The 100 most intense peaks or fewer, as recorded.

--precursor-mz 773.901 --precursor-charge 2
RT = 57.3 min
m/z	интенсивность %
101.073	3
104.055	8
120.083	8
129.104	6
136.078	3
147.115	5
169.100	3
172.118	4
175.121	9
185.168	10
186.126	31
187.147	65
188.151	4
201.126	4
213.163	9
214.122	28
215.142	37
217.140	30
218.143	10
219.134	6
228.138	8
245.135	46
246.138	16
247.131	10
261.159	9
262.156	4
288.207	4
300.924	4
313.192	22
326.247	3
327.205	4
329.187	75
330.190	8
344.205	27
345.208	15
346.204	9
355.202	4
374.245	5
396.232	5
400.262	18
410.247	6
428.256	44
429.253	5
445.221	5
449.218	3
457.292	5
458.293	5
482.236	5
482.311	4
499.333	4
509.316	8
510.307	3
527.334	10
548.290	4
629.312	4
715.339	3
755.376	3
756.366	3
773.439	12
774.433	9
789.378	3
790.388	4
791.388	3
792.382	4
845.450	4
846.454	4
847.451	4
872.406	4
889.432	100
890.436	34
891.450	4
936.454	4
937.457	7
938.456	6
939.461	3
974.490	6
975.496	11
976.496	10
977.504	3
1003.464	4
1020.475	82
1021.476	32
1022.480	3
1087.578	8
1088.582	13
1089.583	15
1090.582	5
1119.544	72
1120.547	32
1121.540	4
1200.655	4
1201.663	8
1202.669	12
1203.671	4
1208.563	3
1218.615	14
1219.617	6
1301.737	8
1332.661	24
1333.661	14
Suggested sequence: TINVVMPYFGYSR (99%)
Formula: C72H107N17O19S; Theoretical neutral mass: 1545.7650 Da; Bonds covered: 9 of 12; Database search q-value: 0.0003; Protein match: Putative ribose-phosphate pyrophosphokinase (prs, A0A2X0S8N4); Protein positions: 89-101; Protein's organism: Brochothrix thermosphacta; Neutral mass: 1545.787 Da; Order not shown by the fragments: T1-I2, F9-Y11
Ions assigned:
* 175.121 = y1
* 262.156 = y2
* 629.312 = y5
* 792.382 = y6
* 889.432 = y7
* 445.221 = y7++
* 1020.475 = y8
* 1119.544 = y9
* 1218.615 = y10
* 1332.661 = y11
* 215.142 = b2
* 329.187 = b3
* 428.256 = b4
* 872.406 = y7-NH3
* 410.247 = b4-H2O
* 509.316 = b5-H2O
* 187.147 = a2
* 400.262 = a4
* 186.126 = internal NV-CO
* 214.122 = internal NV
* 228.138 = internal IN
* 313.192 = internal NVV
* 327.205 = internal INV
* 330.190 = internal VVM
* 104.055 = M immonium
* 120.083 = F immonium
* 136.078 = Y immonium
* 188.151 = a2 M+1
* 890.436 = y7 M+1
* 1021.476 = y8 M+1
* 1022.480 = y8 M+2
* 1120.547 = y9 M+1
* 1121.540 = y9 M+2
* 1219.617 = y10 M+1
* 1333.661 = y11 M+1

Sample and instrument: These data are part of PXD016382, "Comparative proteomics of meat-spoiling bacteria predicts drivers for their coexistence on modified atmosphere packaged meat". The sample: material: bacterial cells; medium: meat simulation medium; time: exponential growth phase. Proteins were proteolysed with trypsin. Instrument: Q Exactive HF-X, HCD.